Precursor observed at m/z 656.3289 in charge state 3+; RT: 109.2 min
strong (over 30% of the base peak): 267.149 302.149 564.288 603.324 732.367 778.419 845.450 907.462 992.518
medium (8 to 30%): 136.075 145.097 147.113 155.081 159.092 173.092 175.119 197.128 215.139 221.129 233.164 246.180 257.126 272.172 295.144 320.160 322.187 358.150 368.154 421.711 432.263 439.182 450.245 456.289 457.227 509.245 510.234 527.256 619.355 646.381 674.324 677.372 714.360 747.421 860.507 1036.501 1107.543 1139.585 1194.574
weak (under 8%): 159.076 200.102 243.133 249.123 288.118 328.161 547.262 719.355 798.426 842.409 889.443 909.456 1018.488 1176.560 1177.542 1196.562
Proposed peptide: QAAGGAAFVSAEETLNQFR - confident
Modified residues: none
Calculated monoisotopic mass: 1965.9545 Da
Bond coverage: 14 of 18
From protein: Xaa-Pro dipeptidase (BATR1942_04690, A0ABM5LVU1)
Residues: 117-135
Residues the ladder does not order: Q1-A2, A3-G4, G5-A7
Marked peaks: [(175.119, "y1"), (322.187, "y2"), (450.245, "y3"), (564.288, "y4"), (677.372, "y5"), (778.419, "y6"), (907.462, "y7"), (1036.501, "y8"), (1107.543, "y9"), (1194.574, "y10"), (200.102, "b2"), (328.161, "b4"), (527.256, "b7"), (674.324, "b8"), (547.262, "y4-NH3"), (889.443, "y7-H2O"), (1018.488, "y8-H2O"), (1176.560, "y10-H2O"), (1177.542, "y10-NH3"), (368.154, "b5-NH3"), (509.245, "b7-H2O"), (510.234, "b7-NH3"), (842.409, "b10-H2O"), (257.126, "int(AAGG)"), (288.118, "int(SAE)")]

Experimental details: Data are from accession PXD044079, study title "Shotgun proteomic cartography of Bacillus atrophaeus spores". The sample was taken from Bacillus atrophaeus ATCC 9372. The sample: strain: ATCC 9372; material: spores; extract: SDS-PAGE single band, trypsin digest. Protease for the digest: trypsin. The instrument was Q Exactive HF.